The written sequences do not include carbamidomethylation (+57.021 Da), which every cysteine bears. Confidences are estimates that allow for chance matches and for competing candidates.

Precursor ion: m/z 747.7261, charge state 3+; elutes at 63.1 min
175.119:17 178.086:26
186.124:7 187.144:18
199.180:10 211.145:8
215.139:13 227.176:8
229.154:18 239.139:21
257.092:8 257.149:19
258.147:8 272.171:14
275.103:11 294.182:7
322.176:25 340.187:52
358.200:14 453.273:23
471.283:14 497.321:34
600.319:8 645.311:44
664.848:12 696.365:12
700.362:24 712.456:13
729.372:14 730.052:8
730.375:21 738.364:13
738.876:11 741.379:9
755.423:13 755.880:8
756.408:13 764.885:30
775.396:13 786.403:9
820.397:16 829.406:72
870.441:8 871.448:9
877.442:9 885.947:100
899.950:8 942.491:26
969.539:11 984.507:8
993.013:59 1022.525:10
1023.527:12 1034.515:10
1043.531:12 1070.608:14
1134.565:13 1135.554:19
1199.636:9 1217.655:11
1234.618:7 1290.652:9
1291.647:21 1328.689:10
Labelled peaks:
m/z 175.119: y1+
m/z 187.144: int TI-CO
m/z 199.180: int II-CO
m/z 215.139: int TI
m/z 227.176: int II
m/z 229.154: a2+
m/z 239.139: b2-H2O+
m/z 257.149: b2+
m/z 272.171: y2+
m/z 340.187: b3-H2O+
m/z 358.200: b3+
m/z 453.273: b4-H2O+
m/z 471.283: b4+
m/z 497.321: y4+
m/z 600.319: y10++
m/z 664.848: y11++
m/z 700.362: y12++
m/z 712.456: y6+
m/z 755.880: y13-H2O++
m/z 764.885: y13++
m/z 820.397: y14-H2O++
m/z 829.406: y14++
m/z 877.442: y15-NH3++
m/z 885.947: y15++
m/z 942.491: y16++
m/z 969.539: y8+
m/z 984.507: y17-NH3++
m/z 993.013: y17++
m/z 1034.515: y18-H2O++
m/z 1043.531: y18++
m/z 1070.608: y9+
m/z 1199.636: y10+
m/z 1328.689: y11+
Top hit: [Acetyl]-LTTIIEEAEETQESKPKPR (fairly confident, 85%); else anything else (doubtful, 15%)
Modifications: acetylation on the N-terminus
Molecular formula: C96H161N25O36
Error: +1.3 ppm
Bonds covered: 15 of 18
Organism: Mus musculus
Order not fixed by the main ion series: Q12-E13, S14-K15, P16-K17

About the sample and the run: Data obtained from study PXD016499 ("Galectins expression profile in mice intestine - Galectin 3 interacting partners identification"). The sample is from Mus musculus. Experimental condition: strain: C57BL/6; material: jejunum enterocytes. Digested with trypsin. Peptide fragmentation: HCD.